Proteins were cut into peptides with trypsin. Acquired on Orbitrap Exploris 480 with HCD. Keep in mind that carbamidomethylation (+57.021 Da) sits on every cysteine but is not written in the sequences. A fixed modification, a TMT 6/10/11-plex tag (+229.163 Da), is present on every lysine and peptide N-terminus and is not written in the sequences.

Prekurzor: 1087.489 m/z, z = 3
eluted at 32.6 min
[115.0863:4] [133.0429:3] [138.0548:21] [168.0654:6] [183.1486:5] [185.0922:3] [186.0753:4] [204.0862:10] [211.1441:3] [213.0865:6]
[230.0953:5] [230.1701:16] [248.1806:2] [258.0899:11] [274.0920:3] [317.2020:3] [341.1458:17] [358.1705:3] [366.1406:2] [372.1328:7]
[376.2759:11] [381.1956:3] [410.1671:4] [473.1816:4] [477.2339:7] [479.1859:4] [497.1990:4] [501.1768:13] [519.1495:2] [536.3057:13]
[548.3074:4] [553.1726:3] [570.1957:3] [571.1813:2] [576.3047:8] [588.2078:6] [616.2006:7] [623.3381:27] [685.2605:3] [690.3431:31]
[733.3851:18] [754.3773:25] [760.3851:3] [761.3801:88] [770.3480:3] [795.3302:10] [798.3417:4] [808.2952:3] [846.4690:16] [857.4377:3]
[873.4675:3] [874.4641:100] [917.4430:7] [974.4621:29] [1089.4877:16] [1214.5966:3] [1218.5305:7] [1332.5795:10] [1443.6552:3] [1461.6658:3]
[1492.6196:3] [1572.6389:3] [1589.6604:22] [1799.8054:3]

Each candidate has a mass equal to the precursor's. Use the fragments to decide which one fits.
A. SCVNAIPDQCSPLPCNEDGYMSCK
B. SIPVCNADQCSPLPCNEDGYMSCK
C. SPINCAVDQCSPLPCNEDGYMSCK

Best fit: A
The number of matched b and y ions is 21 for A, 16 for B and 16 for C.

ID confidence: confident
Peak assignments: 133.0429: immonium C(cam), 183.1486: internal-IP-CO, 185.0922: internal-SP, 211.1441: internal-IP, 213.0865: internal-PD, 230.0953: internal-PC-CO, 230.1701: intact tag, 258.0899: internal-PC, 317.2020: b1, 341.1458: internal-PDQ, 372.1328: internal-PCN, 376.2759: y1, 473.1816: internal-QCSP, 477.2339: b2, 501.1768: internal-PDQC, 519.1495: internal-CNED, 536.3057: y2, 548.3074: a3, 576.3047: b3, 588.2078: internal-PDQCS, 616.2006: internal-PCNED, 623.3381: y3, 685.2605: internal-PDQCSP, 690.3431: b4, 733.3851: a5, 754.3773: y4, 761.3801: b5, 795.3302: y11++, 846.4690: a6, 857.4377: b6-NH3, 874.4641: b6, 917.4430: y5, 974.4621: y6, 1089.4877: y7, 1214.5966: b9, 1218.5305: y8, 1332.5795: y9, 1443.6552: b11-H2O, 1461.6658: b11, 1492.6196: y10, 1572.6389: y11-NH3, 1589.6604: y11, 1799.8054: y13